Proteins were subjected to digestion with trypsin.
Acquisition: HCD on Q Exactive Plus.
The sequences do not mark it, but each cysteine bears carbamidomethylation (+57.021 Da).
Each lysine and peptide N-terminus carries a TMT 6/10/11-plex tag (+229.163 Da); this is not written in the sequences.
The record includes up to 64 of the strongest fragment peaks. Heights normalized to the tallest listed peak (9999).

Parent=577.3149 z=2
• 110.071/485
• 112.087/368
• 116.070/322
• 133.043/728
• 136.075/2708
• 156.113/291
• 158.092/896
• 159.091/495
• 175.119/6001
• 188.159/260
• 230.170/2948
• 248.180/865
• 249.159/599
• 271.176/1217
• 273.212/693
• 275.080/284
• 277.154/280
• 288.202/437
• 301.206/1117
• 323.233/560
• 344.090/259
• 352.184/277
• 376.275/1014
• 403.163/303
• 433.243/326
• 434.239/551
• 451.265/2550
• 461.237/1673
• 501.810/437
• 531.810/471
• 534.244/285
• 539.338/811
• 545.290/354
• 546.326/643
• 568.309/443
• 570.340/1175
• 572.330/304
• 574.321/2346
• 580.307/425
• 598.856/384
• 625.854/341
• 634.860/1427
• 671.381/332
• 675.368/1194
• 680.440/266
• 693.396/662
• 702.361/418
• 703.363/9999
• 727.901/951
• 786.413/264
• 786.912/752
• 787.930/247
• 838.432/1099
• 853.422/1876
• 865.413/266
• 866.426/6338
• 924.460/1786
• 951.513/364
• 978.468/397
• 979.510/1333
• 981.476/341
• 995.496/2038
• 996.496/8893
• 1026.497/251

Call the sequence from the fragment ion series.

A neutral mass of 1152.615 Da follows from the precursor at m/z 577.3149 with charge 2+.

The y ions, taken from the C-terminus, build up from water plus a proton (19.018):
y1 175.119: +156.101 = R
y2 288.202: +113.083 = L/I
y3 451.265: +163.063 = Y
y4 580.307: +129.042 = E
y5 693.396: +113.089 = L/I
y6 853.422: +160.026 = C(+57.02)
From the final y ion to the whole peptide (MH+): 300.20 = A with the terminal +229.16

From the N-terminus, the b series, with one proton (1.007) as its origin:
b1 301.206: +300.199 = A with the terminal +229.16
b2 461.237: +160.031 = C(+57.02)
b3 574.321: +113.084 = L/I
b4 703.363: +129.042 = E
b5 866.426: +163.063 = Y
b6 979.510: +113.084 = L/I
The gap from the last b ion to the whole peptide (MH+, less water) is 156.10, which corresponds to R

The matched sequence, ACLEYIR, has a theoretical mass of 1152.616 Da. Note that the steps do not separate L from I.

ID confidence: 99%
What each peak is: 703.363 (b4+); 866.426 (b5+); 175.119 (y1+); 230.170 (tag ion); 136.075 (imm Y); 451.265 (y3+); 574.321 (b3+); 853.422 (y6+); 461.237 (b2+); 979.510 (b6+); 271.176 (y2-NH3+); 675.368 (a4+); 301.206 (b1+); 838.432 (a5+); 158.092 (y1-NH3+); 133.043 (imm C(cam)); 273.212 (a1+); 693.396 (y5+); 546.326 (a3+); 249.159 (internal-YI-CO); 434.239 (y3-NH3+); 568.309 (p-H2O++); 288.202 (y2+); 580.307 (y4+); 112.087 (imm R-NH3); 951.513 (a6+); 433.243 (a2+); 403.163 (internal-CLE); 277.154 (internal-YI)